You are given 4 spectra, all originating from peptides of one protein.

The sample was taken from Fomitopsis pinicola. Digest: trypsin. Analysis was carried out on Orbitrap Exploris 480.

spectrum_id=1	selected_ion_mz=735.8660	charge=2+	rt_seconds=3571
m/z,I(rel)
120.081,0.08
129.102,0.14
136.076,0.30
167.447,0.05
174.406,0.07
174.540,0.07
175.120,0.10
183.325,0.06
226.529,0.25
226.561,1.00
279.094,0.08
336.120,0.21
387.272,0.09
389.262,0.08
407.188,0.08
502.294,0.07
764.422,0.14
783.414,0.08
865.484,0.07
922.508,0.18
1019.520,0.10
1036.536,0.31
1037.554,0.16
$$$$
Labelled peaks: 175.120 (y1), 387.272 (y3), 502.294 (y4), 764.422 (y6), 865.484 (y7), 922.508 (y8), 1036.536 (y9), 279.094 (b2), 336.120 (b3), 1019.520 (y9-NH3), 136.076 (immonium Y)
Ranked matches:
1. YDGVNGTYVDVIR (0.99)

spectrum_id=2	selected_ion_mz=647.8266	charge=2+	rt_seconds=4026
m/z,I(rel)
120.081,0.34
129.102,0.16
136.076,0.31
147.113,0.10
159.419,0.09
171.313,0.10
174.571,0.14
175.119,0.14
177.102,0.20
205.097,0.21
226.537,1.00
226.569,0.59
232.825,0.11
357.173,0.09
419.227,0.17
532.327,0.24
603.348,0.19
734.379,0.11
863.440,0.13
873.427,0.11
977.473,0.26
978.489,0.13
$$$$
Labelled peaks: 147.113 (y1), 419.227 (y4), 603.348 (y6), 734.379 (y7), 863.440 (y8), 977.473 (y9), 205.097 (b2), 129.102 (y1-H2O), 177.102 (a2), 120.081 (immonium F)
Ranked matches:
1. GFINEMLAGSQK (0.99)

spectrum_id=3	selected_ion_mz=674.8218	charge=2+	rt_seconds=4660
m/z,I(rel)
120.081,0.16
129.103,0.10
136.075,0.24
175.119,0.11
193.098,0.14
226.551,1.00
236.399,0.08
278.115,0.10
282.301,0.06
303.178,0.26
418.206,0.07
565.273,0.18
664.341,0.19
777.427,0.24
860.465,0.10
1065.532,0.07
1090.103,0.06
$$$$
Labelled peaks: 175.119 (y1), 303.178 (y2), 418.206 (y3), 565.273 (y4), 664.341 (y5), 777.427 (y6), 278.115 (b3), 860.465 (y7-CH4SO), 193.098 (a2), 120.081 (immonium F), 136.075 (immonium Y)
Ranked matches:
1. GYGFM(ox)LVFDQR (0.99)

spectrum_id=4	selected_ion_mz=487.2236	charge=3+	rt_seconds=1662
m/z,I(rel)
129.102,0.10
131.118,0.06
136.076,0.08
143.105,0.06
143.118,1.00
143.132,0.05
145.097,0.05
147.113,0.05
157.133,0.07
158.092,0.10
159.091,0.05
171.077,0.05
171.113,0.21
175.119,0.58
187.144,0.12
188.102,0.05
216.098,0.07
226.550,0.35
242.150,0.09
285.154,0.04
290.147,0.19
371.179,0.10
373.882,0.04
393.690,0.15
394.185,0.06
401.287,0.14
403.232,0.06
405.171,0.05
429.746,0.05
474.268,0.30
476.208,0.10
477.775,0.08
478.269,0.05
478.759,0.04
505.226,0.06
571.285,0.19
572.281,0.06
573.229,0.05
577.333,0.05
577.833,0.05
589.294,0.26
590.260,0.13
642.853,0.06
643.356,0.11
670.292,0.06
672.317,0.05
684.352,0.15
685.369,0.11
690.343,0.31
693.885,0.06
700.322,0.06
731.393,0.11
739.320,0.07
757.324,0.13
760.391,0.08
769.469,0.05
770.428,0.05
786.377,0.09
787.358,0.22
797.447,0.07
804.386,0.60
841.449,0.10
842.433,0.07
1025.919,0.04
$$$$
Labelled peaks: 175.119 (y1), 290.147 (y2), 405.171 (y3), 476.208 (y4), 670.292 (b5), 757.324 (b6), 158.092 (y1-NH3), 573.229 (y5-NH3), 739.320 (b6-H2O), 159.091 (immonium W)
Ranked matches:
1. WRDPDSLNADDR (0.99)
Probable co-eluting peptide: GINTDALDR [z=2] - 171.113 (b2), 285.154 (b3), 403.232 (y3), 474.268 (y4), 589.294 (y5), 690.343 (y6), 804.386 (y7)

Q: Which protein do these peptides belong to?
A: Heme peroxidase (FOMPIDRAFT_1052690, S8DVE2, Fomitopsis schrenkii).

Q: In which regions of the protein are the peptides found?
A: WRDPDSLNADDR (312-323), GYGFMLVFDQR (710-720), YDGVNGTYVDVIR (763-775), GFINEMLAGSQK (873-884).

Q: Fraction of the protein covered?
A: Residues covered: 48; residues in the protein: 1111; coverage: 4%.